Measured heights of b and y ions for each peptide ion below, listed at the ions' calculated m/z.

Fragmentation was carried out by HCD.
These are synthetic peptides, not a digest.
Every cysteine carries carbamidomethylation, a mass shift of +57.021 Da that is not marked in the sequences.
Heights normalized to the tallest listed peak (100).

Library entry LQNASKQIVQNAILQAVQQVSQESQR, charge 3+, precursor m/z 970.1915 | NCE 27
175.119(13) [y1];242.150(22) [b2];303.178(11) [y2];356.193(11) [b3];390.210(38) [y3];427.230(16) [b4];491.788(1) [b9^2];514.262(4) [b5];
519.252(33) [y4];545.268(3) [y9^2];555.817(5) [b10^2];594.802(3) [y10^2];612.838(17) [b11^2];642.357(7) [b6];647.311(27) [y5];648.357(85) [b12^2];
694.350(4) [y12^2];704.899(25) [b13^2];734.343(100) [y6];750.892(4) [y13^2];761.441(9) [b14^2];770.416(9) [b7];807.434(1) [y14^2];825.470(12) [b15^2];
833.411(47) [y7];860.989(39) [b16^2];883.500(18) [b8];910.523(4) [b17^2];961.470(50) [y8];974.552(3) [b18^2];982.568(23) [b9];1038.582(10) [b19^2];
1088.116(6) [b20^2];1089.528(67) [y9];1110.627(9) [b10];1131.632(1) [b21^2];1188.597(47) [y10];1224.670(4) [b11];1241.672(1) [y22^2];1259.634(38) [y11];
1260.182(1) [b23^2];1295.707(11) [b12];1303.698(1) [b24^2];1334.212(1) [y24^2];1387.692(26) [y12];1408.791(15) [b13];1500.776(18) [y13];1521.875(8) [b14];
1613.861(2) [y14];1649.933(3) [b15];1720.970(2) [b16];1820.039(2) [b17]

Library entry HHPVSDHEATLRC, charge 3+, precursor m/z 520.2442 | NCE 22
138.066(1) [b2^2];179.048(2) [y1];275.125(33) [b2];405.686(7) [b7^2];443.714(9) [y7^2];448.234(1) [y3];470.207(15) [b8^2];501.227(2) [y8^2];
505.726(5) [b9^2];544.743(2) [y9^2];549.281(4) [y4];556.249(1) [b10^2];594.277(1) [y10^2];620.318(11) [y5];642.804(100) [y11^2];673.305(3) [b6];
690.842(2) [b12^2];711.333(12) [y12^2];749.361(7) [y6]

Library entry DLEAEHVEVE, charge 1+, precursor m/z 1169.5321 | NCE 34
148.060(1) [y1];229.118(13) [b2];247.129(3) [y2];358.161(19) [b3];429.198(18) [b4];475.240(1) [y4];558.241(19) [b5];612.299(22) [y5];
695.299(100) [b6];741.341(3) [y6];794.368(47) [b7];812.378(3) [y7];923.411(44) [b8];941.421(1) [y8];1022.479(13) [b9];1054.505(1) [y9]

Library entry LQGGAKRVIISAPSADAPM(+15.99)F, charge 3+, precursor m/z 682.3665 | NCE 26
166.086(7) [y1];242.150(6) [b2];299.171(1) [b3];313.122(8) [y2];356.193(1) [b4];410.174(75) [y3];427.230(1) [b5];462.293(1) [b9^2];
481.212(3) [y4];518.835(1) [b10^2];562.351(1) [b11^2];596.238(1) [y5];597.870(7) [b12^2];646.396(1) [b13^2];689.912(3) [b14^2];711.426(1) [b7];
725.430(5) [b15^2];782.944(35) [b16^2];818.462(100) [b17^2];851.360(1) [y8];866.989(3) [b18^2];902.475(1) [y18^2];923.578(1) [b9];940.507(8) [b19^2];
1036.663(1) [b10];1123.695(1) [b11];1194.732(2) [b12]

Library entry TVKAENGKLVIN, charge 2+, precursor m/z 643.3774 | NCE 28
133.061(100) [y1];201.123(21) [b2];246.145(26) [y2];329.218(5) [b3];345.213(2) [y3];400.255(9) [b4];471.274(9) [b9^2];520.809(22) [b10^2];
529.298(7) [b5];543.319(49) [y10^2];592.854(3) [y11^2];757.457(4) [y7];828.457(4) [b8];886.499(8) [y8];941.541(5) [b9];957.536(16) [y9];
1085.631(9) [y10]

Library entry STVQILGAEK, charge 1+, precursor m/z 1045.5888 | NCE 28
288.155(8) [b3];347.193(9) [y3];404.214(91) [y4];416.214(67) [b4];517.298(100) [y5];529.298(53) [b5];630.382(43) [y6];642.382(22) [b6];
699.404(17) [b7];758.441(23) [y7];770.441(33) [b8];857.509(17) [y8];899.483(19) [b9]

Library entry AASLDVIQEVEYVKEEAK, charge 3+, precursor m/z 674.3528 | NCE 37
143.081(26) [b2];147.113(61) [y1];218.150(48) [y2];230.114(22) [b3];347.193(27) [y3];458.225(53) [b5];476.235(47) [y4];547.790(17) [y9^2];
557.293(11) [b6];604.330(87) [y5];612.311(12) [y10^2];703.398(51) [y6];866.462(61) [y7];995.504(89) [y8];1094.573(75) [y9];1223.615(100) [y10]